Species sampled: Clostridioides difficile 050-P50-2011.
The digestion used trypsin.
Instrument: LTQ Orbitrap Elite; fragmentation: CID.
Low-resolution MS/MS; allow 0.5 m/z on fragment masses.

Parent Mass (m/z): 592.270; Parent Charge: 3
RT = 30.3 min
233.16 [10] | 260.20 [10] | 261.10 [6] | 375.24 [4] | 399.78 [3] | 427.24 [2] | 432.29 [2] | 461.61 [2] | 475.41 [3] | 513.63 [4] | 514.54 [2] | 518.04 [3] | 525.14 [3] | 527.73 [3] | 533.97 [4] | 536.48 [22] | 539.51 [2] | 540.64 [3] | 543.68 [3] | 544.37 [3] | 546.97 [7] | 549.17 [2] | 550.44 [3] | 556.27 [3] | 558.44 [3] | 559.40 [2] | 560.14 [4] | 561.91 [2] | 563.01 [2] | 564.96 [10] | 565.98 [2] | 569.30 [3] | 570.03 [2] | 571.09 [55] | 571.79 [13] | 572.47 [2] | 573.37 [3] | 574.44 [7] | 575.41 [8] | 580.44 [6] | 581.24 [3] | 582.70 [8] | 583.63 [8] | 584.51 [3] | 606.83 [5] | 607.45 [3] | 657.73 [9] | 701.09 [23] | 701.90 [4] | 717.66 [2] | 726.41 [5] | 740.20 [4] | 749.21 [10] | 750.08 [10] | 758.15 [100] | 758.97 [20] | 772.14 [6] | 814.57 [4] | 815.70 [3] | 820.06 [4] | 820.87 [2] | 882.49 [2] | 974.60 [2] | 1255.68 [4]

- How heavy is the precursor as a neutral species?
  By the relation M = (m/z − 1.00728) × 3, M is 1773.788 Da.

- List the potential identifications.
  {"M[Oxidation]INSTADVEHNDGDIK": "99%"}

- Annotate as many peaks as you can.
  233.16 → a2
260.20 → y2
432.29 → y4
513.63 → y9 2+
571.09 → y10 2+
606.83 → y11 2+
657.73 → y12 2+
701.09 → y13 2+ or b13 2+
749.21 → b7
750.08 → b14-NH3 2+
758.15 → y14 2+ or b14 2+

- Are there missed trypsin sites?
  Missed sites: 0.

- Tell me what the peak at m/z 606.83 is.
  The peak at m/z 606.83 comes from y11 2+, that is, the last 11 residues (ADVEHNDGDIK), charge 2+.

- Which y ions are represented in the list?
  y2, y4, y9, y10, y11 and y12.

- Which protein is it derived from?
  P-type Ca(2+) transporter (BN1095_260025, A0A069A961), residues 406 to 421 (other genes whose proteins hold it: 3).